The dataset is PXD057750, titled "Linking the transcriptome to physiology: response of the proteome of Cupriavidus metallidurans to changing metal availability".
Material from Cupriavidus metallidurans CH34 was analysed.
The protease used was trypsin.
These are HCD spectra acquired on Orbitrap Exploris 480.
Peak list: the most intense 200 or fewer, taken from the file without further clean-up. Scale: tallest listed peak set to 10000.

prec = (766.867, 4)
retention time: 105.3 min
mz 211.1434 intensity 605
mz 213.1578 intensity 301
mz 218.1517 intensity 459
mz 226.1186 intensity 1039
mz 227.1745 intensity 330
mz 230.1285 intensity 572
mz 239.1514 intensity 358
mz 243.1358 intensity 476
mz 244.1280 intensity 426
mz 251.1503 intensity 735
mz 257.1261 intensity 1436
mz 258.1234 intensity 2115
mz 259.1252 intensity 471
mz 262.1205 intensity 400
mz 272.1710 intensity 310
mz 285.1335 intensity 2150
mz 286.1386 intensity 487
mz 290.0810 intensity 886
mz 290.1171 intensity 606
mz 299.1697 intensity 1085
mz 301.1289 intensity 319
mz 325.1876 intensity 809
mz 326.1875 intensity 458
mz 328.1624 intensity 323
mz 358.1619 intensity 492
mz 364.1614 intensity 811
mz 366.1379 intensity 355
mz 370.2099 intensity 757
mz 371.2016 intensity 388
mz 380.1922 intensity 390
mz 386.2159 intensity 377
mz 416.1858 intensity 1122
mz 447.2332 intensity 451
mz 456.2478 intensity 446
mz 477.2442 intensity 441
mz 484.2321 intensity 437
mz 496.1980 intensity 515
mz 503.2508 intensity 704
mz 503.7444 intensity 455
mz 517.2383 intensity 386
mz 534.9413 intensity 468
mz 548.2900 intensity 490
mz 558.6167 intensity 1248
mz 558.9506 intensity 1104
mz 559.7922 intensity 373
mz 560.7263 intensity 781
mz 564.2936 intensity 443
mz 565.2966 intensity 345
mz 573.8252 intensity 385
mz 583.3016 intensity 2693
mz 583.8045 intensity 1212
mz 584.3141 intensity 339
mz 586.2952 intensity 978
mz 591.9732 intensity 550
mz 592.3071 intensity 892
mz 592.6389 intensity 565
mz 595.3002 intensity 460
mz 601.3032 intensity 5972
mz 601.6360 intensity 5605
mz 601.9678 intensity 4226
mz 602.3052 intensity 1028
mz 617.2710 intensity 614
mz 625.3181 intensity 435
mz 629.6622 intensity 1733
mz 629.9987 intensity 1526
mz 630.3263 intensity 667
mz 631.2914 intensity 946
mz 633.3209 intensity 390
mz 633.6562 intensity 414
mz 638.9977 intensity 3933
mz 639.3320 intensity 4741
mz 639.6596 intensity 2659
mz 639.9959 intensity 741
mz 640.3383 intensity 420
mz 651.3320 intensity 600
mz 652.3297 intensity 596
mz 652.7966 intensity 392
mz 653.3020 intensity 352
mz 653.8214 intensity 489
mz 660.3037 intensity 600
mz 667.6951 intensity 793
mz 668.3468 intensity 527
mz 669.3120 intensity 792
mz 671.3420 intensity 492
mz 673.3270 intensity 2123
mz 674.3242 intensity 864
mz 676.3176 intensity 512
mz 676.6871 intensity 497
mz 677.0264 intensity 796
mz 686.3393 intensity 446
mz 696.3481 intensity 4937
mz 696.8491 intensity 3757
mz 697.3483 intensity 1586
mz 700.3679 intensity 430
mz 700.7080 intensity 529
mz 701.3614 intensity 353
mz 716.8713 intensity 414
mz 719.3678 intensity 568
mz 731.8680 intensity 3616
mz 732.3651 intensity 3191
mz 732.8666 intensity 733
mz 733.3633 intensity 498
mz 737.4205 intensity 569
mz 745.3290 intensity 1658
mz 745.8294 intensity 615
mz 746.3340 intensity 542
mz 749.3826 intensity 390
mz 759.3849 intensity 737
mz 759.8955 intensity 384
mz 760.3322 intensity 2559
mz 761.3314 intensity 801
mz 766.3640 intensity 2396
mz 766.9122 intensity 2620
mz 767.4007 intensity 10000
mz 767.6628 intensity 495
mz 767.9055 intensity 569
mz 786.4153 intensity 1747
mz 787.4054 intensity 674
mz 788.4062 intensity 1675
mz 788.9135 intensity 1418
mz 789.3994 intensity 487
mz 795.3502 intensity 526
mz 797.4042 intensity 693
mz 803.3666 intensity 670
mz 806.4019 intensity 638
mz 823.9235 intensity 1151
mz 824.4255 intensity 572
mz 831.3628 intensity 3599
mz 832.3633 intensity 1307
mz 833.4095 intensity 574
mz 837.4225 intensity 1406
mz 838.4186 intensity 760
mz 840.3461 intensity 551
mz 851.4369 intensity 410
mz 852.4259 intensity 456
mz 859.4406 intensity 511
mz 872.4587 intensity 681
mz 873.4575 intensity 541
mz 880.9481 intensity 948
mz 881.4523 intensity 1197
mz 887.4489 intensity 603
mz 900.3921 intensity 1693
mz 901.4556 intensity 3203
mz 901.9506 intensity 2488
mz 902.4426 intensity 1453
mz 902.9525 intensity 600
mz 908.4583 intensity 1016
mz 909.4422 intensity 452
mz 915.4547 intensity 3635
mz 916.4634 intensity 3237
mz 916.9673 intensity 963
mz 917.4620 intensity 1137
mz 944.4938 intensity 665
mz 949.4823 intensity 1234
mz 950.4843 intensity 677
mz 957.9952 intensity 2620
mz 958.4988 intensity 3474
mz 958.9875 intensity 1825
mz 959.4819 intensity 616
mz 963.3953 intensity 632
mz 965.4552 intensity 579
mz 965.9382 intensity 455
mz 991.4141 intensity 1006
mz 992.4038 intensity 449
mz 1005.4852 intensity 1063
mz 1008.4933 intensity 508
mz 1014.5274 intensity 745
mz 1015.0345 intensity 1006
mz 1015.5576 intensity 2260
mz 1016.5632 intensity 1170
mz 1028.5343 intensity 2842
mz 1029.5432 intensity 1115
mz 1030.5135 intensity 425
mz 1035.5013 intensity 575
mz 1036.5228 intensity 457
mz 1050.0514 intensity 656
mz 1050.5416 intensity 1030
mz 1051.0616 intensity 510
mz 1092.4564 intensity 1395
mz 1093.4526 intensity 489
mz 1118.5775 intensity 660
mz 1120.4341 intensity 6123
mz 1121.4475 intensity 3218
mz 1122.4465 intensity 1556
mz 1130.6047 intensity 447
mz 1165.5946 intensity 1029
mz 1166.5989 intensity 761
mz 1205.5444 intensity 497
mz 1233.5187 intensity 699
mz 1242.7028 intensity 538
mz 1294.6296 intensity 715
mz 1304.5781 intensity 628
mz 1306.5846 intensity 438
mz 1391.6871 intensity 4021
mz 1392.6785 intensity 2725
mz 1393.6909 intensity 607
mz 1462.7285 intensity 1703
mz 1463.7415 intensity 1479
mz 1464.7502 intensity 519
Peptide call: VRDMEEAC(+57.02)EIANAIAPEHLEISAENPR
ID confidence: confident
Next best: none close
PTMs: carbamidomethylation on C8 | Monoisotopic mass: 3063.4390 Da | Cleavages seen: 21 of 26 | Precursor neutral mass: 3063.439 Da
Annotated peaks: 239.1514 b2-17, 243.1358 int. EI, 251.1503 int. HL, 257.1261 int. ANA, 272.1710 y2, 285.1335 y5-17^2, 290.0810 int. C(+57.02)E, 299.1697 int. IAN, 328.1624 y6-18^2, 364.1614 int. PEH, 370.2099 int. IANA, 371.2016 b3, 380.1922 int. EHL, 386.2159 y3, 416.1858 b7^2, 477.2442 int. PEHL, 484.2321 b4-18, 496.1980 b8^2, 560.7263 b9^2, 583.3016 y10^2, 583.8045 y10^2 isotope, 586.2952 y5, 617.2710 b10^2, 631.2914 b5, 652.7966 b11^2, 653.3020 b11^2 isotope, 673.3270 y6, 674.3242 y6 isotope, 696.3481 y12^2, 696.8491 y12^2 isotope, 697.3483 y12^2 2nd isotope, 719.3678 int. PEHLEI, 731.8680 y13^2, 732.3651 y13^2 isotope, 732.8666 y13^2 2nd isotope, 733.3633 y13^2 3rd isotope, 745.3290 b13^2, 745.8294 b13^2 isotope, 746.3340 b13^2 2nd isotope, 760.3322 b6, 761.3314 b6 isotope, 786.4153 y7, 788.4062 y14^2, 788.9135 y14^2 isotope, 803.3666 a7, 823.9235 y15^2, 824.4255 y15^2 isotope, 831.3628 b7, 832.3633 b7 isotope, 880.9481 y16^2, 881.4523 y16^2 isotope, 915.4547 y8, 916.4634 y8 isotope, 917.4620 y8 2nd isotope, 991.4141 b8, 1028.5343 y9, 1029.5432 y9 isotope, 1120.4341 b9, 1165.5946 y10, 1166.5989 y10 isotope, 1233.5187 b10, 1294.6296 y11, 1304.5781 b11, 1391.6871 y12, 1392.6785 y12 isotope, 1393.6909 y12 2nd isotope, 1462.7285 y13, 1463.7415 y13 isotope, 1464.7502 y13 2nd isotope